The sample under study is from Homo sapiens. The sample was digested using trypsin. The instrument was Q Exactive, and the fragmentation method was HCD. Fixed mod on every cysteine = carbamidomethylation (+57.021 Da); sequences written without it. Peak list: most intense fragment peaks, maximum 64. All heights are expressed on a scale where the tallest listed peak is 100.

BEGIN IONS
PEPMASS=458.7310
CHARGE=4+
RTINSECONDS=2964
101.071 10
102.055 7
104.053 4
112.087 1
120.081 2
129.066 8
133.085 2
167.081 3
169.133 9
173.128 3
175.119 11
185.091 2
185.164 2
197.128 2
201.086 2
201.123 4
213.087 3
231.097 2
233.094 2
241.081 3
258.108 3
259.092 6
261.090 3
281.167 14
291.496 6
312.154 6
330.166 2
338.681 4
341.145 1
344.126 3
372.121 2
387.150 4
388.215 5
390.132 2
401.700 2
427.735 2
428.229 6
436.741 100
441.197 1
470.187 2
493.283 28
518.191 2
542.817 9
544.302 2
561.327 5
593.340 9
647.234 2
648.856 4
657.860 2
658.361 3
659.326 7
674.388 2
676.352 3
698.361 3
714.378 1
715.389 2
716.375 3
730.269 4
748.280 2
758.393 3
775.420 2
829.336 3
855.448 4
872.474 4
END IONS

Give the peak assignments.
175.119: y1
561.327: y4
281.167: y4²⁺
676.352: y5
338.681: y5²⁺
775.420: y6
388.215: y6²⁺
872.474: y7
436.741: y7²⁺
291.496: y7³⁺
493.283: y8²⁺
542.817: y9²⁺
593.340: y10²⁺
657.860: y11²⁺
129.066: b2
258.108: b3
387.150: b4
518.191: b5
647.234: b6
748.280: b7
544.302: y4-NH3
659.326: y5-NH3
330.166: y5-NH3²⁺
758.393: y6-NH3
855.448: y7-NH3
427.735: y7-H2O²⁺
428.229: y7-NH3²⁺
648.856: y11-H2O²⁺
714.378: y12-H2O²⁺
730.269: b7-H2O
829.336: b8-H2O
101.071: a2
169.133: int PV-CO
173.128: int TV-CO
197.128: int PV
201.086: int AE
201.123: int TV
213.087: int ET-H2O
231.097: int ET
233.094: int EM-CO
241.081: int EE-H2O
259.092: int EE
261.090: int EM
312.154: int PVD
372.121: int EEM-H2O
390.132: int EEM
698.361: int PVDVMR
102.055: immonium E
104.053: immonium M
112.087: immonium R-NH3
658.361: y11²⁺ isotope

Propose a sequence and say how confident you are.
GAEEMETVIPVDVMRR (near certain, 99%)

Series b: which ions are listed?
b2, b3, b4, b5, b6 and b7.